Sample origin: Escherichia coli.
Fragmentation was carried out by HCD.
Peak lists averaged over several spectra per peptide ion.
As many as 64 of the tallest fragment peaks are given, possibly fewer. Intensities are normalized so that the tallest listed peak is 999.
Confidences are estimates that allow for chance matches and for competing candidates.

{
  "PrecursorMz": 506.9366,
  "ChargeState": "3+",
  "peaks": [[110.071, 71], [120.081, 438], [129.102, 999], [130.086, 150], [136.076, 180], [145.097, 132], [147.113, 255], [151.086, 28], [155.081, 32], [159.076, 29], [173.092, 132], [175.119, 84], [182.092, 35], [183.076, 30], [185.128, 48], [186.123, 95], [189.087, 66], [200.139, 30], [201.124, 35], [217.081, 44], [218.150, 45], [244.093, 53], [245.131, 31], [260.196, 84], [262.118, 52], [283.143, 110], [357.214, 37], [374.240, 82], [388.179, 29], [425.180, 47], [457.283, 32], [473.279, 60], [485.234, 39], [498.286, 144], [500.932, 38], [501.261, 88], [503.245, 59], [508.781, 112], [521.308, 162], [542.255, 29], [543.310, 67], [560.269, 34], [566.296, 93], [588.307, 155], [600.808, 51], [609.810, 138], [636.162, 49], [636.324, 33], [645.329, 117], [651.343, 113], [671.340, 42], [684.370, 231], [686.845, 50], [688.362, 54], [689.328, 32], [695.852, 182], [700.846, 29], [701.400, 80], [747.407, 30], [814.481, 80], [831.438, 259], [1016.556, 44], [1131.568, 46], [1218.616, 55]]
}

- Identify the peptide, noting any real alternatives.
    KTASN[Deamidated]GKFYFNLK	firm

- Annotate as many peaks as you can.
  120.08 = Imm-F | 129.10 = y1-H2O | 130.09 = y1-NH3 | 136.08 = Imm-Y | 145.10 = int(TA-CO) | 147.11 = y1 | 155.08 = int(TA-H2O) | 159.08 = int(AS) | 173.09 = int(TA) | 186.12 = int(GK) | 260.20 = y2 | 262.12 = int(FN) | 357.21 = y3-NH3 | 374.24 = y3 | 388.18 = int(SN[Deamidated]GK) | 425.18 = int(YFN) | 485.23 = b5-H2O | 500.93 = precursor-H2O(3+) | 501.26 = precursor-NH3(3+) | 503.25 = b5 | 508.78 = y8(2+) | 521.31 = y4 | 542.26 = b6-H2O | 560.27 = b6 | 566.30 = y9(2+) | 600.81 = y10-H2O(2+) | 609.81 = y10(2+) | 636.32 = y11-H2O(2+) | 645.33 = y11(2+) | 671.34 = b7-NH3 | 684.37 = y5 | 686.85 = b12(2+) | 688.36 = b7 | 695.85 = y12(2+) | 831.44 = y6 | 1016.56 = y8 | 1218.62 = y10

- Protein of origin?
  UPF0339 protein YegP (yegP, P76402), residues 59 to 71.

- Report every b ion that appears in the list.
  b5, b6, b7 and b12.

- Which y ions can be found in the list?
  y1, y2, y3, y4, y5, y6, y8, y9, y10, y11 and y12.

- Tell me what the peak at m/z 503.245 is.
  The identity of the m/z 503.245 peak is b5: the first 5 residues (KTASN), charge 1+.